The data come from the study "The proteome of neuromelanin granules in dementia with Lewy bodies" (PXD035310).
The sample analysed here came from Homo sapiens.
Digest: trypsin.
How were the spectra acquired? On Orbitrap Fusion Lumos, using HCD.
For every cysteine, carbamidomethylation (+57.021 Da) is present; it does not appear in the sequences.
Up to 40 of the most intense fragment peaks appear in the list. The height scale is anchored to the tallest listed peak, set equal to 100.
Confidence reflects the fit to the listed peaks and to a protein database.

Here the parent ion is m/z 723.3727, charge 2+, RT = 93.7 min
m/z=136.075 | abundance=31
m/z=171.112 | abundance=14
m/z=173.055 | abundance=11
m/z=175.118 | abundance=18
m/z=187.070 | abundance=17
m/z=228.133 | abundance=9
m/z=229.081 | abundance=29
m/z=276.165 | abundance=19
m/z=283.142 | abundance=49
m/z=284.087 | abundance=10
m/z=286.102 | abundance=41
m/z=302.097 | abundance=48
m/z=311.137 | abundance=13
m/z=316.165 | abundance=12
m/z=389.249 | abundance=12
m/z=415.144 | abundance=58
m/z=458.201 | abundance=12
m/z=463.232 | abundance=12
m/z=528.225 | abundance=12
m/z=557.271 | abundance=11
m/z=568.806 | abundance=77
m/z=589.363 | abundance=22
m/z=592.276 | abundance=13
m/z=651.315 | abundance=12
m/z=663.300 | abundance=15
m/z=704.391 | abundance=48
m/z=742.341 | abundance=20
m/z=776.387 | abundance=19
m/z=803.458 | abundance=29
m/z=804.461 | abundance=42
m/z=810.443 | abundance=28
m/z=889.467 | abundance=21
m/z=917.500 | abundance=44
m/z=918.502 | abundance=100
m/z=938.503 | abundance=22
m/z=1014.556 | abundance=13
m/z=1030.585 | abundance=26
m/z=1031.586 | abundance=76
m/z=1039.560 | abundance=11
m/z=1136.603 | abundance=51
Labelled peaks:
889.467 → y8
776.387 → y7
175.118 → y1
663.300 → y6
458.201 → b4
557.271 → b5
Best hit: (pyro)-QAFQVILSESANR [fairly high, 90%]
Modifications: cyclisation to pyroglutamate on the N-terminus; Formula: C63H100N18O21; Calculated monoisotopic mass: 1444.7310 Da; Explained intensity: 8%; Bonds covered: 5 of 12; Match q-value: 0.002; Source protein: Mitoguardin 1 (MIGA1, Q8NAN2); Protein's organism: Homo sapiens; Order not fixed by the main ion series: Q1-Q4, S8-N12